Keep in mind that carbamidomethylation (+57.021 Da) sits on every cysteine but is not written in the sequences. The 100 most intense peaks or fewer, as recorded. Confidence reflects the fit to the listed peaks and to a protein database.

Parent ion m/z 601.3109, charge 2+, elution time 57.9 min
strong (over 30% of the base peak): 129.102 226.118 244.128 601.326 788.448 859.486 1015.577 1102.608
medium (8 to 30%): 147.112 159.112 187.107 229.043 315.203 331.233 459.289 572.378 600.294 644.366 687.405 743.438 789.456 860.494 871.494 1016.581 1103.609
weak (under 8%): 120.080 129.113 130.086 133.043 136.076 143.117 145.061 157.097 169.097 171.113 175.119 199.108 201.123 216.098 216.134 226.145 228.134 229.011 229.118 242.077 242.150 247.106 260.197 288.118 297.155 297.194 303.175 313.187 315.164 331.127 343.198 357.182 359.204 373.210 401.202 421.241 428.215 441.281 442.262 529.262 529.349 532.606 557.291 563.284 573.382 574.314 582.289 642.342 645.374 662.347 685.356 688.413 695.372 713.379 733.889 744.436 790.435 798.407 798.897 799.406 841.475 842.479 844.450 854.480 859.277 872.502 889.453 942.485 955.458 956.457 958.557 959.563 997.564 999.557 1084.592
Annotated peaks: [(175.119, "y1 +R"), (303.175, "y2 +Q"), (529.349, "y4 +LL"), (644.366, "y5 +D"), (743.438, "y6 +V"), (871.494, "y7 +Q"), (999.557, "y9 +GA"), (331.127, "b4"), (854.480, "y7-NH3"), (242.077, "b3-H2O"), (129.113, "imm(R)"), (645.374, "y5 M+1"), (744.436, "y6 M+1"), (872.502, "y7 M+1")]
Suggested sequence: DSGAQVDLLQR, 90%
Elemental formula: C49H84N16O19 | Calculated mass: 1200.6099 Da | Precursor error: -2.2 ppm | Bonds covered: 7 of 10 | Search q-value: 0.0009 | Protein: Nesprin-1 (SYNE1, Q8NF91) | Organism: Homo sapiens
Apparently also in the isolation window: VSGVATDIQALK, charge 2, m/z 601.34; its peaks: y1 147.112, b2 187.107, b3 244.128, y2 260.197, y3 331.233, b4 343.198, y4 459.289, y5 572.378, y6 687.405, y7 788.448, y8 859.486, b10 942.485, y9 958.557, y10 1015.577, y11 1102.608

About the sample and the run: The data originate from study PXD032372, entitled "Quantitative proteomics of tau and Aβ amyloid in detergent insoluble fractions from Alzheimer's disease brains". Sampled organism(s): Homo sapiens. The sample: material: frontal cortex; clinical group: Alzheimer's disease. Proteolysis: trypsin. Spectra were acquired by HCD fragmentation; the instrument was Orbitrap Eclipse.